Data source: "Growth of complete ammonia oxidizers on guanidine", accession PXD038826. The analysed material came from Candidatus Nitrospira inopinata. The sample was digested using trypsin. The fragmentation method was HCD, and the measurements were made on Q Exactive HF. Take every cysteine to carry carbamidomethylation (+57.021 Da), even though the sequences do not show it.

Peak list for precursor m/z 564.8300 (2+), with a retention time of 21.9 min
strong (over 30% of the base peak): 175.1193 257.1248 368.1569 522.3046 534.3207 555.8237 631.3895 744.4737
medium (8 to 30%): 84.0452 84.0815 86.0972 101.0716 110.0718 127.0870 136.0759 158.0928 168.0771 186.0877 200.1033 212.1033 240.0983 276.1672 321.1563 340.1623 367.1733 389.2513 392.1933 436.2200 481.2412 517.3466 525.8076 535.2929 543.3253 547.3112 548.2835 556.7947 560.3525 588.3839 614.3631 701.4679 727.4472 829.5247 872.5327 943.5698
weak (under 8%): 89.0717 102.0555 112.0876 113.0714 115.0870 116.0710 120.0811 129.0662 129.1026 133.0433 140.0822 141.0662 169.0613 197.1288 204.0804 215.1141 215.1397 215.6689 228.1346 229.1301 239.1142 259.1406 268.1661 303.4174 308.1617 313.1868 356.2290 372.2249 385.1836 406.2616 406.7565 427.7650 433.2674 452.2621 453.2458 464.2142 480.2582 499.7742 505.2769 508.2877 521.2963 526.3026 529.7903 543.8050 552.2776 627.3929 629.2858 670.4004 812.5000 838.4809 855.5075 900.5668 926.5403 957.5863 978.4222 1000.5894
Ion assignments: imm Q-NH3 (84.0452), imm L/I (86.0972), a1 (101.0716), imm R-NH3 (112.0876), int. GA (129.0662), a2 (158.0928), b2-H2O (168.0771), b2-NH3 (169.0613), y1 (175.1193), b2 (186.0877), int. LT-H2O (197.1288), int. AQ (200.1033), int. LT (215.1397), a3 (229.1301), b3-H2O (239.1142), b3-NH3 (240.0983), b3 (257.1248), y2-NH3 (259.1406), y2 (276.1672), int. AQL (313.1868), int. LAK[Carbamyl] (356.2290), b4-H2O (367.1733), b4-NH3 (368.1569), y3-NH3 (372.2249), b4 (385.1836), y3 (389.2513), y7-H2O(2+) (427.7650), b5-H2O (480.2582), b5-NH3 (481.2412), y4-NH3 (543.3253), b6-NH3 (552.2776), precursor-H2O(2+) (555.8237), y4 (560.3525), y5-NH3 (614.3631), y5 (631.3895), y6-NH3 (727.4472), y6 (744.4737), y7-NH3 (855.5075), y7 (872.5327), y8-NH3 (926.5403), y8 (943.5698), y9 (1000.5894)
Suggested sequence: QGAQLAK[Carbamyl]LTR
P(correct): 90%
Could also be: none
Theoretical neutral mass: 1127.6411 Da; Precursor mass error: +3.8 ppm; Intensity explained: 55%; Protein: Amidohydrolase (NITINOP_2052, A0A0S4KUP1); Order not fixed by the main ion series: none